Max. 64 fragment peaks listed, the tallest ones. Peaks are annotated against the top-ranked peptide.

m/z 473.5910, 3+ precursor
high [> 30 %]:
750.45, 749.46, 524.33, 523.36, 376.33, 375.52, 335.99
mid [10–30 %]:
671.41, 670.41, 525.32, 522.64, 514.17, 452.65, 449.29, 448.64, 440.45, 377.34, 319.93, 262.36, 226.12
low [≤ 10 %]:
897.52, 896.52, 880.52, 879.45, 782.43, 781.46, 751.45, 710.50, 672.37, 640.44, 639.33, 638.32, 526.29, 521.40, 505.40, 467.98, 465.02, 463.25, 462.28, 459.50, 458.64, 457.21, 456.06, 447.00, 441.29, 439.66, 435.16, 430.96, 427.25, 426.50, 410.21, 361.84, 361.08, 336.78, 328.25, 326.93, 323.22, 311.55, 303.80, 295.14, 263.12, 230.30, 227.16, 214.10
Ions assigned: 335.99 [y3^2+], 524.33 [b2], 523.36 [y2], 376.33 [y1], 375.52 [b4^2+], 749.46 [b4], 670.41 [y3], 448.64 [y5^2+ or b5^2+], 522.64 [b6^2+], 525.32 [b2 13C], 262.36 [y2^2+], 514.17 [y6^2+], 377.34 [y1 13C], 896.52 [b5]
First choice: (+229.16)-YMPQFM(+15.99)K(+229.16)
Assignment confidence: secure, 98%
Other possibilities: n/a
Modifications: a TMT 6/10/11-plex tag on the N-terminus, oxidation on M6 and a TMT 6/10/11-plex tag on K7 | Formula: C60[13C]8H105N11[15N]2O15S2 | Explained intensity: 62% | Bond coverage: 5 of 6 | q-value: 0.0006 | Source protein: Oligoribonuclease, mitochondrial (REXO2, Q9Y3B8) | Protein positions: 154-160 | Species: Homo sapiens | Precursor neutral mass: 1417.751 Da

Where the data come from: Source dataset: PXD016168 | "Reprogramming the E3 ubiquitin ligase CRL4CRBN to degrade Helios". The material is from Homo sapiens. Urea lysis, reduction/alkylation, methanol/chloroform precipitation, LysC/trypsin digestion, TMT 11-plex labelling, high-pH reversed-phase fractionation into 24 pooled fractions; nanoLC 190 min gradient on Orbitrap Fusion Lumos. Sample conditions: run type: fraction series; strain: Jurkat; material: cells; health: T-cell acute lymphoblastic leukemia cell line; time: 4 hours; tmt channels: vehicle (DMSO) x3, ALV1 1 µM, ALV2 1 µM; fraction: 21. The proteins were cleaved with trypsin. The instrument in this experiment was Orbitrap Fusion Lumos; ions were fragmented by CID. Low-resolution MS/MS; allow 0.5 m/z on fragment masses.